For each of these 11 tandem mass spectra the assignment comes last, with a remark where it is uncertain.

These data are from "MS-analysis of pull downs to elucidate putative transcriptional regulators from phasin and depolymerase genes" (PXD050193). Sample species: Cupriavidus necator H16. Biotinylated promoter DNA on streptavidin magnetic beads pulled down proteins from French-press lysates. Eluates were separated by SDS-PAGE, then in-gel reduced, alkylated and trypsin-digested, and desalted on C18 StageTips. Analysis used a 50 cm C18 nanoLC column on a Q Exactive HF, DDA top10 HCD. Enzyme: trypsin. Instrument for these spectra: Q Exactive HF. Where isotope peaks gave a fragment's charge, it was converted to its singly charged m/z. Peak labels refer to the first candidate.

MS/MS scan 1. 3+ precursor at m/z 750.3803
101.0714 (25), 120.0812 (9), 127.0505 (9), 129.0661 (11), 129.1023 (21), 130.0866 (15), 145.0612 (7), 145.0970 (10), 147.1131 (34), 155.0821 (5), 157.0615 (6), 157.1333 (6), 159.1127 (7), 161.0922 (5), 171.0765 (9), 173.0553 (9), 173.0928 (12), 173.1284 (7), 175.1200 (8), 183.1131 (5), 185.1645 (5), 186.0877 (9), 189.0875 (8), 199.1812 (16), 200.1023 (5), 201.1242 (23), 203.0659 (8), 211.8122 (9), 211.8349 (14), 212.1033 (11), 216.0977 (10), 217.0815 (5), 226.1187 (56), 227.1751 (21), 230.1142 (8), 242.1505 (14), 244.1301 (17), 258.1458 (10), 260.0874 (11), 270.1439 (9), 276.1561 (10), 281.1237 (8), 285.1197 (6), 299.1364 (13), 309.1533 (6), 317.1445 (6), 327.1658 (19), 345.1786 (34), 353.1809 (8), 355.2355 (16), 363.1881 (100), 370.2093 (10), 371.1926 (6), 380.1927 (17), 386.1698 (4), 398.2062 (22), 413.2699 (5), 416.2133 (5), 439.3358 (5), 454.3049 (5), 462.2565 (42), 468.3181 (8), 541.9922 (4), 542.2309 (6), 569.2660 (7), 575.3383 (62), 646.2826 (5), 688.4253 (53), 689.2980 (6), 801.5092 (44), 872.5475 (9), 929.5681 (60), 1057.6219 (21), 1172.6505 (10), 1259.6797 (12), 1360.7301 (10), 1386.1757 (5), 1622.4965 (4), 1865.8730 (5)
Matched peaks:
147.1131	y1+
276.1561	y2+
363.1881	y3+
462.2565	y4+
575.3383	y5+
688.4253	y6+
801.5092	y7+
872.5475	y8+
929.5681	y9+
1057.6219	y11+
1172.6505	y12+
1259.6797	y13+
1360.7301	y14+
145.0612	b2+
244.1301	b3+
345.1786	b4+
416.2133	b5+
129.1023	y1-H2O+
130.0866	y1-NH3+
258.1458	y2-H2O+
173.0928	y3-H2O++
127.0505	b2-H2O+
226.1187	b3-H2O+
327.1658	b4-H2O+
398.2062	b5-H2O+
569.2660	b7-H2O+
129.0661	int(AG)
161.0922	int(TS-CO)
171.0765	int(TS-H2O)
173.0553	int(DG)
173.1284	int(VT-CO)
183.1131	int(VT-H2O)
186.0877	int(GAG)
189.0875	int(TS)
199.1812	int(LI-CO)
200.1023	int(AGA)
201.1242	int(VT)
203.0659	int(SD)
212.1033	int(QT-H2O)
216.0977	int(SQ)
217.0815	int(SE)
227.1751	int(LI)
230.1142	int(QT)
242.1505	int(GAL)
260.0874	int(SDG)
299.1364	int(SQT-H2O)
317.1445	int(SQT)
355.2355	int(GALI)
101.0714	Q immonium
First choice: GSVTAGNSSQTSDGAGALILVSEK
Posterior probability: 0.99
Other candidates: none found

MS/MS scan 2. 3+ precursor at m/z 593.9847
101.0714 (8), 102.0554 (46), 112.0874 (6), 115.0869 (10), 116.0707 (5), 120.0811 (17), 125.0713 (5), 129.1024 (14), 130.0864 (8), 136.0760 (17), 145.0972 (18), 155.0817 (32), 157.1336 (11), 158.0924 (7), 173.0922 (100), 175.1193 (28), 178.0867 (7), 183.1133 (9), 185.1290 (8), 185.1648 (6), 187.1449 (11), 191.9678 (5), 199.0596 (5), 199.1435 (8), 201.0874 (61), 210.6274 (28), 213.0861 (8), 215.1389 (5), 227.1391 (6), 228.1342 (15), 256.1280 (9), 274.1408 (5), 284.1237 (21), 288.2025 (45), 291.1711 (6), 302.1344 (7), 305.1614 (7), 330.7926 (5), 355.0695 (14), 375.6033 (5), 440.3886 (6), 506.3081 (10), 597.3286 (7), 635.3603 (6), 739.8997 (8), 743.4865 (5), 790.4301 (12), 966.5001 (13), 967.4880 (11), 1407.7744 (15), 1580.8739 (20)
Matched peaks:
175.1193	y1+
506.3081	y4+
635.3603	y5+
966.5001	y8+
597.3286	y10++
1407.7744	y12+
739.8997	y13++
790.4301	y14++
201.0874	b2+
302.1344	b3+
158.0924	y1-NH3+
305.1614	y2-NH3+
284.1237	b3-H2O+
173.0922	a2+
274.1408	a3+
157.1336	int(IA-CO)
185.1290	int(IA)
187.1449	int(TI-CO)
215.1389	int(TI)
102.0554	E immonium
112.0874	R-NH3 immonium
120.0811	F immonium
136.0760	Y immonium
First choice: AETATIARPYAEALFR
Posterior probability: 0.99
Other candidates: none found
Source protein: ATP synthase subunit delta (atpH, Q0K5M4)
Organism: Cupriavidus necator

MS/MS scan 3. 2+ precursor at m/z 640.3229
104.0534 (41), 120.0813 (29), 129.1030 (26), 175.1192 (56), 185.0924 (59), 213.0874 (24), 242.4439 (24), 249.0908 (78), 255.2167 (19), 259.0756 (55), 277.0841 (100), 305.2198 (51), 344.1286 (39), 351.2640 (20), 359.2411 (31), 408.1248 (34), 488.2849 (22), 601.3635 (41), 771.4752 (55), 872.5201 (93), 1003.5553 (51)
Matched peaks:
175.1192	y1+
359.2411	y3+
488.2849	y4+
601.3635	y5+
771.4752	y7+
872.5201	y8+
1003.5553	y9+
277.0841	b2+
408.1248	b3+
213.0874	b2-CH4SO+
259.0756	b2-H2O+
344.1286	b3-CH4SO+
249.0908	a2+
104.0534	M immonium
First choice: M[Oxidation]EMTAVIEALR
Posterior probability: 0.99
Other candidates: none found
Source protein: Ribonuclease H (rnhA, Q0K8W6)
Organism: Cupriavidus necator

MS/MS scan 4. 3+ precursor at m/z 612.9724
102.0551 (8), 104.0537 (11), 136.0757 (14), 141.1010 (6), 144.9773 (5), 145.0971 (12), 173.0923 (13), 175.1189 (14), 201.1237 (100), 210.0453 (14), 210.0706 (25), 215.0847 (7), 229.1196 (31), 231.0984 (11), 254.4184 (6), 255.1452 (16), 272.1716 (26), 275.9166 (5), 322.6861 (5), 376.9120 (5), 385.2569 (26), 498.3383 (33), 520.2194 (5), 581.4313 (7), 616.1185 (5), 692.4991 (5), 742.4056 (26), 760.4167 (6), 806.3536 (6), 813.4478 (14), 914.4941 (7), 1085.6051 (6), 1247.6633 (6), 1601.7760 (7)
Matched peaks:
175.1189	y1+
272.1716	y2+
385.2569	y3+
498.3383	y4+
742.4056	y6+
813.4478	y7+
914.4941	y8+
1247.6633	y11+
229.1196	b2+
255.1452	y2-NH3+
201.1237	a2+
145.0971	int(TA-CO)
173.0923	int(TA)
231.0984	int(TE)
102.0551	E immonium
104.0537	M immonium
136.0757	Y immonium
First choice: DLMTEYGLTAEDILPR
Posterior probability: 0.99
Other candidates: none found
Source protein: H-NS histone family protein (H16_B2256, Q0JYY6)
Organism: Cupriavidus necator

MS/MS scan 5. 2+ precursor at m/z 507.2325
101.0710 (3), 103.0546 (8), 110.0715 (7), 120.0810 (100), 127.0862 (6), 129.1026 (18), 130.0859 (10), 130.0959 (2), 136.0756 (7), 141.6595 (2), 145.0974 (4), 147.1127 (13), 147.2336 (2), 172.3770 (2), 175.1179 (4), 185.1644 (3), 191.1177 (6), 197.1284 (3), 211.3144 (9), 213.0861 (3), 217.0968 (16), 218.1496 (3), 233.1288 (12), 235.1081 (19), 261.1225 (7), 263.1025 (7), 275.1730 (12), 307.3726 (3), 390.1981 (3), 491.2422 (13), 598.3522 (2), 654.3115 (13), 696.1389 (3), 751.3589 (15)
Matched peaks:
147.1127	y1+
218.1496	y2+
275.1730	y3+
491.2422	y5+
654.3115	y6+
751.3589	y7+
263.1025	b2+
129.1026	y1-H2O+
130.0859	y1-NH3+
235.1081	a2+
213.0861	int(DP)
233.1288	int(PY-CO)
261.1225	int(PY)
120.0810	F immonium
136.0756	Y immonium
First choice: FDPYSEGAK
Posterior probability: 0.55
Other candidates: FDPYTDGAK (0.30)

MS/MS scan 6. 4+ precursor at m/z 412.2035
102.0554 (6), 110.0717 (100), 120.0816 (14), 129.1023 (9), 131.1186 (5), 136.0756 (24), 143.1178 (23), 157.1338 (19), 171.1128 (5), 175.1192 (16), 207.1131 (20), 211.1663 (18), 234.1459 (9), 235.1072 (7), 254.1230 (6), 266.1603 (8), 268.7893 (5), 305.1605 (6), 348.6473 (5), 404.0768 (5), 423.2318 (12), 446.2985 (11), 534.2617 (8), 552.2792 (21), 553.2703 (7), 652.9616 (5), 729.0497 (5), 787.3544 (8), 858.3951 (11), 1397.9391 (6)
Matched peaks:
175.1192	y1+
423.2318	y3+
552.2792	y4+
171.1128	b2+
305.1605	y2-NH3+
534.2617	y4-H2O+
143.1178	a2+
102.0554	E immonium
110.0717	H immonium
120.0816	F immonium
First choice: VAIDRESGEHETFR
Posterior probability: 0.90
Other candidates: none found
Source protein: Transcription termination/antitermination protein NusA (nusA, Q0K9B8)
Organism: Cupriavidus necator

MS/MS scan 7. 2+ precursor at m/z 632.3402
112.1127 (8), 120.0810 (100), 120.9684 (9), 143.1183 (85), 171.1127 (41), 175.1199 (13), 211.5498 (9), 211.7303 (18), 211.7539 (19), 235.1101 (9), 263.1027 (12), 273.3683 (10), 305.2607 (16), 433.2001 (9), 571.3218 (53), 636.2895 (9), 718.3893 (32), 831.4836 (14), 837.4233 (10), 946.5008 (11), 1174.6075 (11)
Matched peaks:
175.1199	y1+
571.3218	y5+
718.3893	y6+
831.4836	y7+
946.5008	y8+
171.1127	b2+
143.1183	a2+
235.1101	int(FD-CO)
263.1027	int(FD)
120.0810	F immonium
First choice: AVFDIFPEVAR
Posterior probability: 0.99
Other candidates: none found
Source protein: DGQHR domain-containing protein (H16_A3233, Q0K6R3)
Organism: Cupriavidus necator

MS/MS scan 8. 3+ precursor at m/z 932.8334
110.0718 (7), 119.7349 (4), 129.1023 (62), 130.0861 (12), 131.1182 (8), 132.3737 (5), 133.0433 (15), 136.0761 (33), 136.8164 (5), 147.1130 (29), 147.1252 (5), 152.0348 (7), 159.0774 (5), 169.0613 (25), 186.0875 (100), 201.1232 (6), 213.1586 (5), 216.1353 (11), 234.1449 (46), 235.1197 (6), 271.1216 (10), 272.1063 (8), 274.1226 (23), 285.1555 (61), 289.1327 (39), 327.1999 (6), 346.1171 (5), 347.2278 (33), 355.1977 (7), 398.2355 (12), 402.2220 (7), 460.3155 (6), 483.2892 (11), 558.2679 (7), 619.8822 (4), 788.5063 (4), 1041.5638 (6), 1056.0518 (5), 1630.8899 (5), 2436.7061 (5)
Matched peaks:
147.1130	y1+
234.1449	y2+
347.2278	y3+
460.3155	y4+
1056.0518	y19++
186.0875	b2+
285.1555	b3+
398.2355	b4+
558.2679	b5+
129.1023	y1-H2O+
130.0861	y1-NH3+
216.1353	y2-H2O+
169.0613	b2-NH3+
159.0774	int(TG)
201.1232	int(SI)
213.1586	int(VL)
235.1197	int(PH)
274.1226	int(LC[Carbamidomethyl])
289.1327	int(C[Carbamidomethyl]K)
355.1977	int(PGSI)
483.2892	int(PGSIK)
110.0718	H immonium
133.0433	C(cam) immonium
136.0761	Y immonium
First choice: GQVLC[Carbamidomethyl]KPGSIKPHTHFTGEVYILSK
Posterior probability: 0.90
Other candidates: none found
Source protein: Elongation factor Tu (tuf1, Q0K5Z9)
Organism: Cupriavidus necator

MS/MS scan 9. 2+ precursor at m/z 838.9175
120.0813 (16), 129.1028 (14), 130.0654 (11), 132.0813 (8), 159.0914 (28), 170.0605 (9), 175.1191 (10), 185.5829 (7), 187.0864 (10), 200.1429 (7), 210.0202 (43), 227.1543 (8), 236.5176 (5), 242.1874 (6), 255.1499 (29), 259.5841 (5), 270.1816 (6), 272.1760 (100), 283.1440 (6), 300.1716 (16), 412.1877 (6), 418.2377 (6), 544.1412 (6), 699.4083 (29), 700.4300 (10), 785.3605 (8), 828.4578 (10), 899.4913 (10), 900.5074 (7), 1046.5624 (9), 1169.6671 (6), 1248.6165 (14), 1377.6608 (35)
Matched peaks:
175.1191	y1+
418.2377	y4+
699.4083	y7+
828.4578	y8+
899.4913	y9+
1046.5624	y10+
1248.6165	y12+
1377.6608	y13+
300.1716	b2+
272.1760	a2+
120.0813	F immonium
159.0914	W immonium
First choice: WIESDFAEPLAAATR
Posterior probability: 0.99
Other candidates: none found
Source protein: ATP-grasp domain-containing protein (H16_B1757, Q0K0D5)
Organism: Cupriavidus necator

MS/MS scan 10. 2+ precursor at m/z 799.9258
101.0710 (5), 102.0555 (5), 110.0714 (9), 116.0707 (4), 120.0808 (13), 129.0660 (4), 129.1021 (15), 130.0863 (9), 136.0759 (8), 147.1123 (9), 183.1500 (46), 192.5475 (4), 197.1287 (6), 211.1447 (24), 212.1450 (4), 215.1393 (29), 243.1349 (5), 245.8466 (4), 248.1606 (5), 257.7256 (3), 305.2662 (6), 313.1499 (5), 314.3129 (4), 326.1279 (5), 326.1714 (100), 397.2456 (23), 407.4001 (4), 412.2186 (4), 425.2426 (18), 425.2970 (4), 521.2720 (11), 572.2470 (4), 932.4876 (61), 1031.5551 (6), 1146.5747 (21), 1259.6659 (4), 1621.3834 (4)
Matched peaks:
147.1123	y1+
248.1606	y2+
521.2720	y4+
932.4876	y8+
1031.5551	y9+
1146.5747	y10+
1259.6659	y11+
243.1349	b2+
129.1021	y1-H2O+
130.0863	y1-NH3+
102.0555	a1+
215.1393	a2+
313.1499	int(PSQ)
326.1714	int(PLD)
412.2186	int(VPSQ)
425.2426	int(PLDV)
572.2470	int(PSQVC[Carbamidomethyl])
101.0710	Q immonium
First choice: EIPLDVPSQVC[Carbamidomethyl]ITK
Posterior probability: 0.99
Other candidates: none found
Source protein: Membrane protease subunits, stomatin/prohibitin homologs (H16_A2036, Q0KA35)
Organism: Cupriavidus necator

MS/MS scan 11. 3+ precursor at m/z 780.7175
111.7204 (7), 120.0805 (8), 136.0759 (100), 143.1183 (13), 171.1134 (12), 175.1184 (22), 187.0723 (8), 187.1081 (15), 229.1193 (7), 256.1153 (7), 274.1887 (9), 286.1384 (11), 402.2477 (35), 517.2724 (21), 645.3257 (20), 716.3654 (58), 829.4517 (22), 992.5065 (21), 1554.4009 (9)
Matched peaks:
175.1184	y1+
274.1887	y2+
402.2477	y4+
517.2724	y5+
645.3257	y6+
716.3654	y7+
829.4517	y8+
992.5065	y9+
171.1134	b2+
143.1183	a2+
187.0723	int(DA)
187.1081	int(SV)
229.1193	int(VE)
286.1384	int(VAD)
136.0759	Y immonium
First choice: VAEDAYSVVADVEYLAQDGAVR
Posterior probability: 0.90
Other candidates: none found
Source protein: DUF2880 domain-containing protein (H16_B0930, Q0K2Q3)
Organism: Cupriavidus necator